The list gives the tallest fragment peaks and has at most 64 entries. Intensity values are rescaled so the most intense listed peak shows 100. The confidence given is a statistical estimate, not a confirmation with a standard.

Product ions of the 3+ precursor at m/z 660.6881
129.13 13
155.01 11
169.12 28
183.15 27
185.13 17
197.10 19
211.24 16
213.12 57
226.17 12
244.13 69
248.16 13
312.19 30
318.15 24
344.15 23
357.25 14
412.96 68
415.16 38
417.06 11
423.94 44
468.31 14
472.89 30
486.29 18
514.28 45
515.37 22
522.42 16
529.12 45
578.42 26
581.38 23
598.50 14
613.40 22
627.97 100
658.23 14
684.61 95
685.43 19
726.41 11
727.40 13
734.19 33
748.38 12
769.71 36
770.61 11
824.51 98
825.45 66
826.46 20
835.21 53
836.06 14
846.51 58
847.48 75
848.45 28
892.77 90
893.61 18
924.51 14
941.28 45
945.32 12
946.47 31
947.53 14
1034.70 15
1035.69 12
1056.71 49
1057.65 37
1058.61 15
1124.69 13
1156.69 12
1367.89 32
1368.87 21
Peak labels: no ion series assigned
Peptide call: none found
Observed mass: 1979.042 Da

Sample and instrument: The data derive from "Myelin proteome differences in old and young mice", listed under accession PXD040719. The sample was sourced from Mus musculus. Recorded for this sample: strain: C57BL/6J; material: sciatic nerve myelin fraction (pooled nerves); extract: myelin isolated by sucrose gradient ultracentrifugation. Proteins were proteolysed with trypsin. The instrument in this experiment was Orbitrap Fusion Lumos; ions were fragmented by HCD. MS2 resolution: low (0.5 m/z tolerance).